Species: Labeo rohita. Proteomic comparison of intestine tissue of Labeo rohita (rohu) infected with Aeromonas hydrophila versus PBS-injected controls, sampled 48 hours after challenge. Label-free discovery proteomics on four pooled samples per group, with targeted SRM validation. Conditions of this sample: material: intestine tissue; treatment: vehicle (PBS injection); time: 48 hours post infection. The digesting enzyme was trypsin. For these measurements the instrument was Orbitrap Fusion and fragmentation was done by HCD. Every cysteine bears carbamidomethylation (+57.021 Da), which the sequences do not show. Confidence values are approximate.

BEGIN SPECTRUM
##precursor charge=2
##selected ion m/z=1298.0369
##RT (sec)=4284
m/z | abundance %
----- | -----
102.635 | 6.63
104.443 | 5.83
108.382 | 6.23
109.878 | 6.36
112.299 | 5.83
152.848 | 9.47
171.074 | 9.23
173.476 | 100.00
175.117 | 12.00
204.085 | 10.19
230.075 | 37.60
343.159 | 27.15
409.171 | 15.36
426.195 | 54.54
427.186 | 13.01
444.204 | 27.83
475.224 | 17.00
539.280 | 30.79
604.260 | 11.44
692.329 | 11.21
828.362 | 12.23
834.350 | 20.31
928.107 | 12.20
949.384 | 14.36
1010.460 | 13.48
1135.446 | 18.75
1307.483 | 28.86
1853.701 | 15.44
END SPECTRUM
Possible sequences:
1. DNLTLWTSDNQGDGEDTEEGREN (prob. 0.90)
Monoisotopic mass: 2594.0641 Da | Error: -1.9 ppm | Matched intensity: 55% | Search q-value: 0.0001 | From protein: 14-3-3 protein beta/alpha-A (H4Q32_017617, A0ABQ8LZ43) | Residues: 301-323 | Organism: Labeo rohita | Measured neutral mass: 2594.059 Da | Residues the ladder does not order: D1-N2, L5-Q11, G12-D13, G14-E15, T17-E18, G20-N23
Annotation:
b2 230.08
b3 343.16
b4-H2O 426.20
b4-NH3 427.19
b4 444.20
y4 475.22
b5-H2O 539.28
y5 604.26
y7 834.35
y8 949.38
y10 1135.45
y12 1307.48